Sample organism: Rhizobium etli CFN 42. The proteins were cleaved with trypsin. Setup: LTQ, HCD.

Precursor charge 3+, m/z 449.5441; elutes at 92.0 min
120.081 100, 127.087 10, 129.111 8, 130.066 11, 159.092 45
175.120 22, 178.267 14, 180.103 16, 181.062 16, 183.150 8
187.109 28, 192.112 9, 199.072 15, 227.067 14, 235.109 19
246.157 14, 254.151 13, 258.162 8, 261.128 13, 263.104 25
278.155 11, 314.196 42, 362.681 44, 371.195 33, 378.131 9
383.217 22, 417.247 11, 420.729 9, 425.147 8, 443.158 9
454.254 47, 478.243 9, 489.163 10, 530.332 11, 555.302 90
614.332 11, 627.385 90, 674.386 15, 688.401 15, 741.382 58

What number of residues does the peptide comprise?
11 residues long.

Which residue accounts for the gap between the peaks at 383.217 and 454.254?
Between the peaks lies a gap of 71.037, matching alanine (A), for which the residue mass is 71.037.

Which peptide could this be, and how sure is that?
EDFDVWTAHAR [very strong, 99%]

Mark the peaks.
y1 (175.120), y2 (246.157), y3 (383.217), y3(2+) (192.112), y4 (454.254), y5 (555.302), y5(2+) (278.155), y6 (741.382), y6(2+) (371.195), y7(2+) (420.729), y8(2+) (478.243), y6-NH3(2+) (362.681), b2-H2O (227.067), b4-H2O (489.163), int DF-CO (235.109), int DF (263.104), int DFD (378.131), immonium F (120.081), immonium W (159.092)